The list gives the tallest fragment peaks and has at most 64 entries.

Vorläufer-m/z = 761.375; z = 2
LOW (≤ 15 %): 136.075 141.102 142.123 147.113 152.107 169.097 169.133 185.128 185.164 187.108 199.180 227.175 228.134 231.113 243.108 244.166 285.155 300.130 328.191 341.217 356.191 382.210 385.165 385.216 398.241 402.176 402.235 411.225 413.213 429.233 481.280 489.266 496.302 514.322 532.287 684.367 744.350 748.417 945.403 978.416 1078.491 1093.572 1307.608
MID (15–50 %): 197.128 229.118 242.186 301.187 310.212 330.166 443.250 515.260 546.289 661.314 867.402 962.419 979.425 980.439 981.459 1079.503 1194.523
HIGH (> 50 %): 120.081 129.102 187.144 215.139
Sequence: LTLDVW[+31.9898]TDGSTGPK - 90%
Calculated monoisotopic mass: 1520.7359 Da; Matched intensity: 59%; Bond coverage: 11 of 13; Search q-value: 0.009; Taxon: Bacillus subtilis; Precursor neutral mass: 1520.735 Da
Ions assigned: 147.113 is y1, 244.166 is y2, 301.187 is y3, 402.235 is y4, 489.266 is y5, 546.289 is y6, 661.314 is y7, 980.439 is y9, 1079.503 is y10, 1194.523 is y11, 1307.608 is y12, 215.139 is b2, 443.250 is b4, 129.102 is y1-H2O, 744.350 is y8-H2O, 962.419 is y9-H2O, 197.128 is b2-H2O, 310.212 is b3-H2O, 187.144 is a2, 229.118 is LD internal, 330.166 is TLD internal, 429.233 is TLDV internal

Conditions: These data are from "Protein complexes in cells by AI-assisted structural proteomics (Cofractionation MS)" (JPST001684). The sample derives from Bacillus subtilis subsp. subtilis str. 168. Experimental condition: strain: 168. Peptides were produced with trypsin as the protease. Acquisition was done on Q Exactive.